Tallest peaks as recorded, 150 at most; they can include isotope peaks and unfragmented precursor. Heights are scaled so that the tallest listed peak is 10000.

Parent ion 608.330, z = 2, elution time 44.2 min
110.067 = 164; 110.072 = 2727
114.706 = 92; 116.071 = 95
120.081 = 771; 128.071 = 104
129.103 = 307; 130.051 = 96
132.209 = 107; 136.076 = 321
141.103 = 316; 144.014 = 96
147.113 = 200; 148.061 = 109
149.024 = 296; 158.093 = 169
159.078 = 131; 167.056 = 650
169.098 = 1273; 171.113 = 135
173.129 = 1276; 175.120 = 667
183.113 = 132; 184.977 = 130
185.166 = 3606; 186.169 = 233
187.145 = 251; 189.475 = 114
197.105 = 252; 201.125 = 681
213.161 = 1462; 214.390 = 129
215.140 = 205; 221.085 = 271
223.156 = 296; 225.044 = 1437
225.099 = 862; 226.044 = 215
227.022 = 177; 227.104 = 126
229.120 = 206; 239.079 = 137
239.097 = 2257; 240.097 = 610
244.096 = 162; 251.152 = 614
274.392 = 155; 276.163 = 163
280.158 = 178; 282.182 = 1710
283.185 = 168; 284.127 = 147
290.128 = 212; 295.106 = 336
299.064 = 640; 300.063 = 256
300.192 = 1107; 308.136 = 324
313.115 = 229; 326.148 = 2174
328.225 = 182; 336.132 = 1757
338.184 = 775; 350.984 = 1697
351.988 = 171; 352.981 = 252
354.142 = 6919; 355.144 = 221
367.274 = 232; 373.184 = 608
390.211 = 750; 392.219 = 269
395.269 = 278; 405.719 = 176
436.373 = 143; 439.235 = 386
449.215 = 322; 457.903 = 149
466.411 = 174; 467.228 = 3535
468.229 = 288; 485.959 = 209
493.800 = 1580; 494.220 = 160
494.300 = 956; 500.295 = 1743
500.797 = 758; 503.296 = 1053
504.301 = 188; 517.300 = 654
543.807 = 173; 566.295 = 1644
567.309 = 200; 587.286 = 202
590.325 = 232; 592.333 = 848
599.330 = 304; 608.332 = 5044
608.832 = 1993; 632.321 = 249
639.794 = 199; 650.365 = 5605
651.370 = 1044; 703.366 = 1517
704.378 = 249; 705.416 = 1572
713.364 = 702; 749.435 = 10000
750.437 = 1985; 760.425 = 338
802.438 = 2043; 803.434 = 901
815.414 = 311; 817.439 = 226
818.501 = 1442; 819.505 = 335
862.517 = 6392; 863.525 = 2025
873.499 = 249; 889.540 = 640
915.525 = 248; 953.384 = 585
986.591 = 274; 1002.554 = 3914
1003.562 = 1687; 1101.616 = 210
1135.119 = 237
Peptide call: (+42.01)-SSHLVFINTR
Match confidence: firm
Alternative assignments: none
Molecular formula: C54H86N16O16; Calculated mass: 1214.6408 Da; Protein: Collectin-12 (COLEC12, Q5KU26)
Marked peaks:
y1	175.120
y3	390.211
y4	503.296
y5	650.365
y6	749.435
y7	862.517
y8^2	500.295
y9^2	543.807
b1	130.051
b3	354.142
b4	467.228
b5	566.295
b6	713.364
y1-NH3	158.093
y3-NH3	373.184
b3-H2O	336.132
b4-H2O	449.215
a3	326.148
a4	439.235
precursor-H2O^2	599.330
precursor^2	608.332
internal LV-CO	185.166
internal SH-CO	197.105
internal LV	213.161
internal HL-CO	223.156
internal SH	225.099
internal HL	251.152
internal SHL	338.184
H immonium	110.072
F immonium	120.081
internal LV-CO 13C	186.169
b3 13C	355.144
b4 13C	468.229
y8^2 13C	500.797
y4 13C	504.301
precursor^2 13C	608.832
y5 13C	651.370
y6 13C	750.437
y7 13C	863.525

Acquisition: The sample under study is from Homo sapiens. Digestion of the proteins employed trypsin. The experiment used HCD for fragmentation.